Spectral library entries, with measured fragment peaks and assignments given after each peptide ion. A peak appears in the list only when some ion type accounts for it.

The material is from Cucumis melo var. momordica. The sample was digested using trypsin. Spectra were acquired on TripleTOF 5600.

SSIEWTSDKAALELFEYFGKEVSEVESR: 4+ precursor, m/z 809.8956
120.0835,26% F immonium
136.0779,11% Y immonium
159.0903,13% W immonium
175.0689,13% b2+
175.1185,11% y1+
201.1232,11% int SI
243.1351,26% int IE
261.1580,16% int LF
262.1537,13% y2+
270.1455,18% b3-H2O+
288.1588,13% b3+
385.2105,11% int AALE
391.1906,14% y3+
417.2016,14% b4+
686.3167,16% b6-H2O+
706.3389,55% y6+
805.3941,21% y7+
853.4231,21% y14++
934.4500,64% y8+
1087.5051,12% b10-H2O+
1102.5542,14% y10-NH3+
1119.5708,100% y10+
1176.5447,37% b11+
1266.6321,67% y11+
1289.6475,22% b12+
1429.6890,34% y12+
1818.8772,16% y15+
2203.1162,32% y19+
Confidence: 99%

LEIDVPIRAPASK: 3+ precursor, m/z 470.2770
102.0546,3% E immonium
129.1005,4% y1-H2O+
147.1125,5% y1+
197.1291,4% int VP
215.1406,52% a2+
225.1217,1% b2-H2O+
229.1169,11% int ID
234.1450,5% y2+
243.1338,32% b2+
328.1872,1% int IDV
340.1498,4% int EID-H2O
356.2165,1% b3+
358.1614,5% int EID
629.3708,2% y6+
742.4576,4% y7+
821.4966,3% y8-H2O+
839.5100,100% y8+
938.5778,36% y9+
1053.6062,17% y10+
1166.6890,69% y11+
1277.7128,6% y12-H2O+
1295.7314,24% y12+
Confidence: 99%

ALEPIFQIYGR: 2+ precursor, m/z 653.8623
157.1353,30% a2+
395.2022,15% y3+
497.2807,34% y8++
508.2867,11% y4+
783.4119,34% y6+
896.4922,13% y7+
993.5519,100% y8+
1104.5674,11% y9-H2O+
1122.5950,22% y9+
Confidence: 99%